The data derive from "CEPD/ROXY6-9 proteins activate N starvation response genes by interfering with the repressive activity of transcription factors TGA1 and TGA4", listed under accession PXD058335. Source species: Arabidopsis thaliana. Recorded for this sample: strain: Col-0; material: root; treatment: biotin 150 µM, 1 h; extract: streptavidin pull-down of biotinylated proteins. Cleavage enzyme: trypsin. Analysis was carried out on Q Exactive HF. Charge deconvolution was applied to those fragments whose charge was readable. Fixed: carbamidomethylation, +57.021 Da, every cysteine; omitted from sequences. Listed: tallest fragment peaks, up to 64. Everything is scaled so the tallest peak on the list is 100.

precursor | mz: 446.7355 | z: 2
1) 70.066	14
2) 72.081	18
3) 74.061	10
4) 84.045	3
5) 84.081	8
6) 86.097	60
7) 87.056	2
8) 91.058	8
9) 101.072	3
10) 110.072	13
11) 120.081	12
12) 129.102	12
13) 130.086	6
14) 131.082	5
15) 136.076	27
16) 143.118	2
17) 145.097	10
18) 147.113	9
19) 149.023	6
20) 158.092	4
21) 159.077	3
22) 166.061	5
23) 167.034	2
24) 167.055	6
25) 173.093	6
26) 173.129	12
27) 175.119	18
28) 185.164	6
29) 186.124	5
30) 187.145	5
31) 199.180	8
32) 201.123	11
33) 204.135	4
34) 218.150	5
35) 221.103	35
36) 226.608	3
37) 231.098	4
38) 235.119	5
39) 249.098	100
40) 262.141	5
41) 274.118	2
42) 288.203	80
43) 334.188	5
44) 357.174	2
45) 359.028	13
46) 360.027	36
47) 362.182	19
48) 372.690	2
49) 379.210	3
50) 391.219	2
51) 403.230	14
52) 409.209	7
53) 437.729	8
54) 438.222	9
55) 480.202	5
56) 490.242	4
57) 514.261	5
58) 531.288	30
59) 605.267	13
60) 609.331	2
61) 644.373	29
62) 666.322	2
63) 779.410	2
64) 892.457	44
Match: [-17.0265]-QHLQDLR (firm, 99%)
Elemental formula: C38H61N13O12
Monoisotopic mass: 891.4563 Da
Share of listed intensity explained: 61%
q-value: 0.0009
Measured neutral mass: 891.456 Da
Order not shown by the fragments: none
Identified fragments: 84.045 is a1, 86.097 is imm. L/I, 101.072 is imm. Q, 110.072 is imm. H, 158.092 is y1-NH3, 175.119 is y1, 221.103 is a2, 249.098 is b2, 288.203 is y2, 334.188 is a3, 357.174 is internal-LQD, 362.182 is b3, 379.210 is internal-HLQ, 391.219 is y6++, 403.230 is y3, 437.729 is parent-H2O++, 438.222 is parent-NH3++, 490.242 is b4, 514.261 is y4-NH3, 531.288 is y4, 605.267 is b5, 644.373 is y5, 892.457 is parent